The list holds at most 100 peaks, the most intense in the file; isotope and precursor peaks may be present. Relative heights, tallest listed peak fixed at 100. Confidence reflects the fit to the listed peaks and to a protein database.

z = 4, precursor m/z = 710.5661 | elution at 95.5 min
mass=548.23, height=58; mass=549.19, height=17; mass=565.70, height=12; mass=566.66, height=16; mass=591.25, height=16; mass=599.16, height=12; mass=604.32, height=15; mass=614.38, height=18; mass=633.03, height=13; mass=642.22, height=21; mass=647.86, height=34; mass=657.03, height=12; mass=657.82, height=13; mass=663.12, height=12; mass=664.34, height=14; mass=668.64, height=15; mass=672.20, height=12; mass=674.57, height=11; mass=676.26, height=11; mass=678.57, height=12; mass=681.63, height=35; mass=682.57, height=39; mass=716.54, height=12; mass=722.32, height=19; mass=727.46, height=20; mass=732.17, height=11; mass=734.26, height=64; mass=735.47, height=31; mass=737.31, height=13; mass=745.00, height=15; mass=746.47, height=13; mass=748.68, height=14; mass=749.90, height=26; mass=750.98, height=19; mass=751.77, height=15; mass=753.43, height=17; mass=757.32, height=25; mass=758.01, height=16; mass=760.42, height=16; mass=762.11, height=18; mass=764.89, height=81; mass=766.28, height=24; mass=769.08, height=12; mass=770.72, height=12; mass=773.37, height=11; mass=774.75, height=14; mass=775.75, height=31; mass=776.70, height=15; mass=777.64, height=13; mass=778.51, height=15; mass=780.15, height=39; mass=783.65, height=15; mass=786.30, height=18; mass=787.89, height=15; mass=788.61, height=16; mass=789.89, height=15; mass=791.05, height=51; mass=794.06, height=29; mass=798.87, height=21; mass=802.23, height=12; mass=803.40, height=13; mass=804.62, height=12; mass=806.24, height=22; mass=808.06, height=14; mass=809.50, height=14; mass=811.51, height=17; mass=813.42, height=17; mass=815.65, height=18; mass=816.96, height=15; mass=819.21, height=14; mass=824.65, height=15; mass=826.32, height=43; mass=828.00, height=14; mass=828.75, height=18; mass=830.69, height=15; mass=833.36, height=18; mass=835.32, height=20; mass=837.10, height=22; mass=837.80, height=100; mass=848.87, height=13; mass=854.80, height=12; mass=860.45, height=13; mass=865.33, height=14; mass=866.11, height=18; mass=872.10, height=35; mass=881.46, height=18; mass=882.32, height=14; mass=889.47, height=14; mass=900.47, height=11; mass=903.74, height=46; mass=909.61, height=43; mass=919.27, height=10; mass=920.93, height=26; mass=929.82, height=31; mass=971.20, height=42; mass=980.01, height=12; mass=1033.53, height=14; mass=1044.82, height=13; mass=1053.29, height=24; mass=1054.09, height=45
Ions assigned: 548.23 (y5), 734.26 (y6), 881.46 (y7), 780.15 (b12^2+), 837.80 (b13^2+), 929.82 (b15^2+), 764.89 (b18^3+), 549.19 (y5 M+1)
Sequences that fit: {"DEYKRMYEESINDPSTFWGNMAR": 0.99}
PTMs: none
Matched intensity: 19%
Backbone bonds with an ion: 6 of 22
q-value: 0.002
Source protein: Probable acetyl-coenzyme A synthetase (SPCC191.02c, P78773)
Position in protein: 33-55
Measured neutral mass: 2838.235 Da

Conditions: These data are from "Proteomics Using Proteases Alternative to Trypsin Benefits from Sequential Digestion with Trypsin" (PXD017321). This one is from Schizosaccharomyces pombe OY26. Sample details: strain: oy26; material: whole cell lysate; extract: in-gel digest with AspN. Protease: Asp-N. Instrument: LTQ Orbitrap Elite, CID. Fragment masses are of low resolution, good to about 0.5 m/z.